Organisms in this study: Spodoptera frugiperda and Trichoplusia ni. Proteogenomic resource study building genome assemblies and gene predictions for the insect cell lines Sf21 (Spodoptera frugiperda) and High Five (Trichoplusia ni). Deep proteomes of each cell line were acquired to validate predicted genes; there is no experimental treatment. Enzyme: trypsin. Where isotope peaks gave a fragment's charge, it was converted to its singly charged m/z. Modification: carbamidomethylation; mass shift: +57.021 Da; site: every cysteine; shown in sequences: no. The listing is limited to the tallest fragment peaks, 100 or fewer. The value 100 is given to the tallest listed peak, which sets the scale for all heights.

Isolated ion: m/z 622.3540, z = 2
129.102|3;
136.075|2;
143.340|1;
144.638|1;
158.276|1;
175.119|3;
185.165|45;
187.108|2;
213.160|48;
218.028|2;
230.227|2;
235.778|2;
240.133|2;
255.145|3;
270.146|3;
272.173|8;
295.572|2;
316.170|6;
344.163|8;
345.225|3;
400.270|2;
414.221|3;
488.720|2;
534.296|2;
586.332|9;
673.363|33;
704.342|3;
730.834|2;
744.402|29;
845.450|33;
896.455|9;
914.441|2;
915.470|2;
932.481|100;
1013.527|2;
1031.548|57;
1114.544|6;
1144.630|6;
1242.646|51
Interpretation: VLVSTASSNLPR
Match confidence: 99%
Other candidates: n/a
Modified residues: none
Molecular formula: C53H94N16O18
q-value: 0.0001
Protein: HEAT repeat-containing protein 3 (LOC113497036, A0A7E5VVC6)
Position in protein: 616-627
Protein's organism: Trichoplusia ni
Observed mass: 1242.693 Da
Labelled peaks:
175.12  y1
272.17  y2
586.33  y5
673.36  y6
744.40  y7
845.45  y8
932.48  y9
1031.55  y10
1144.63  y11
213.16  b2
255.15  y2-NH3
414.22  y8-H2O²⁺
185.17  a2
187.11  internal VS